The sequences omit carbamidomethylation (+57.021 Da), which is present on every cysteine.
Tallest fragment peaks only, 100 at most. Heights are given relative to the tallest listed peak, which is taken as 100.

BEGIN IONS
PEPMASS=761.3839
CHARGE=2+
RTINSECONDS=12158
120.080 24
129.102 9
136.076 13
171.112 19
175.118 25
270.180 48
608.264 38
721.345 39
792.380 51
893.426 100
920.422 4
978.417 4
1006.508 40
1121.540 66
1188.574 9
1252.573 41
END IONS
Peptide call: LGVMDLTAICLCR (confidence 99%)
PTMs: only the fixed ones; Calculated mass: 1520.7513 Da; Precursor mass error: +1.3 ppm; Bond coverage: 9 of 12; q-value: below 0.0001; Organism: Pseudomonas putida; Neutral mass: 1520.753 Da; Residues the ladder does not order: L1-G2, C10-C12
Fragment ions: 171.112 (b2), 175.118 (y1), 270.180 (b3), 608.264 (y4), 721.345 (y5), 792.380 (y6), 893.426 (y7), 1006.508 (y8), 1121.540 (y9), 1252.573 (y10)

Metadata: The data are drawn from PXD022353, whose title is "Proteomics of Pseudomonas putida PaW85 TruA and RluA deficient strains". This sample is of Pseudomonas putida KT2440 origin. Sample details: strain: PaW85 (KT2440 isogenic); material: whole cells; genotype: rluA deletion; medium: M9 glucose + casamino acids; time: mid-log phase. Digestion of the proteins employed trypsin. Which instrument? LTQ Orbitrap XL.